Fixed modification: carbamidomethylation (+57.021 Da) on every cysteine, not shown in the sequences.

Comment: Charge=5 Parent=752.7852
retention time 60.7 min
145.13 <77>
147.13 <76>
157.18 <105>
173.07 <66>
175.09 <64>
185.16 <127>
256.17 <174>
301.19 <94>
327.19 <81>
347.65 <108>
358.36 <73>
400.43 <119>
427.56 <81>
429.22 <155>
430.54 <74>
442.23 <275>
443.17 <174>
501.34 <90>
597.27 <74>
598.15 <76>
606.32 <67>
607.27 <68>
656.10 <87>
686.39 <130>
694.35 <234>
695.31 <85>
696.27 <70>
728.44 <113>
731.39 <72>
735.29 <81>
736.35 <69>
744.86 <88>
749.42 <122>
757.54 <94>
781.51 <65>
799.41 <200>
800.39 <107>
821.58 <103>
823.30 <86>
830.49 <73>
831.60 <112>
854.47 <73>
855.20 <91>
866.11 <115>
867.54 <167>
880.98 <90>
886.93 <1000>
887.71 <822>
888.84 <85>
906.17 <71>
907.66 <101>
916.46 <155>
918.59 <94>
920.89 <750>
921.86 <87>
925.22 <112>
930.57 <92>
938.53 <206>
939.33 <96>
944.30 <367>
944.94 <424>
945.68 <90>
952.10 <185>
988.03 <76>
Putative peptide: KKAEVTAAMATPARPGTTEDATERPLQDEPPAAGPGK
Probability: 0.99
Mods: none; Precursor error: -0.0 ppm; Intensity explained: 46%; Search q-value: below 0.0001; Organism: Mus musculus
Assigned peaks: y1 147.13; y3 301.19; y4 358.36; y5 429.22; y7 597.27; y8 694.35; y8^2 347.65; y10 938.53; y17^2 867.54; y18^2 925.22; y26^3 886.93; y27^3 920.89; y28^3 944.30; y29^3 988.03; b7 728.44; b8 799.41; b8^2 400.43; b9 930.57; b10^2 501.34; precursor-18^5 749.42; y8 iso1 695.31; b8 iso1 800.39

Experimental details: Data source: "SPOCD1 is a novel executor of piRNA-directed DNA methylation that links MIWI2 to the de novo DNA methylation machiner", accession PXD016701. Origin (species): Mus musculus. Experimental condition: material: foetal testis; time: embryonic day 16.5; genotype: wild type; treatment: benzonase; extract: anti-HA immunoprecipitation. Digest: trypsin. Fragmentation was carried out by HCD, with Orbitrap Fusion Lumos as the instrument. The fragment scans are low resolution (about ±0.5 m/z).